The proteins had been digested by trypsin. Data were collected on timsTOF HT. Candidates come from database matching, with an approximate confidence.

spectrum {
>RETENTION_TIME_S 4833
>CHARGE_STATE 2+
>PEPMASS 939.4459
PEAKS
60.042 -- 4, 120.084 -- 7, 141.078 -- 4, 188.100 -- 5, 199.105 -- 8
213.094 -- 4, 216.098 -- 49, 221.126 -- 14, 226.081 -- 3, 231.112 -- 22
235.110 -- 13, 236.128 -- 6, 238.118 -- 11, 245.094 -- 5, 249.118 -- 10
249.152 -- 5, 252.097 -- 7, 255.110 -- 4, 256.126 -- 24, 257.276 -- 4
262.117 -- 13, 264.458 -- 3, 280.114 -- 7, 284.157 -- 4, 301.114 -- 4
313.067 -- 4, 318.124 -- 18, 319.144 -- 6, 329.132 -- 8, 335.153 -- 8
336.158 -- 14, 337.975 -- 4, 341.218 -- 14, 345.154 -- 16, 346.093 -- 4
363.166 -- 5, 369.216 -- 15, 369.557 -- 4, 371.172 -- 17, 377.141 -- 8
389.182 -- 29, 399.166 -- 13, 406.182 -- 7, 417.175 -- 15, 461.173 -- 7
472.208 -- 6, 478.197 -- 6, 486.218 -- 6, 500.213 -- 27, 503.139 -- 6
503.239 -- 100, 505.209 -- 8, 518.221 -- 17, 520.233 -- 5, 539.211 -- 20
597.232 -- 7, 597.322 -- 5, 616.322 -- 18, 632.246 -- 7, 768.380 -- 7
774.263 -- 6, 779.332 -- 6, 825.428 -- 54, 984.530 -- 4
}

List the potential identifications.
[Gln->pyro-Glu]-QASFTNFDPTGLLPAC[Carbamidomethyl]R [confident, 99%]

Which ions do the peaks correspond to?
335.153: y2, 406.182: y3, 503.239: y4, 616.322: y5, 984.530: y9, 417.175: b4, 518.221: b5, 779.332: b7, 318.124: y2-NH3, 486.218: y4-NH3, 252.097: b3-H2O, 399.166: b4-H2O, 500.213: b5-H2O, 389.182: a4, 238.118: internal-PTG-H2O, 256.126: internal-PTG, 345.154: internal-FTN-H2O, 363.166: internal-FTN, 377.141: internal-NFD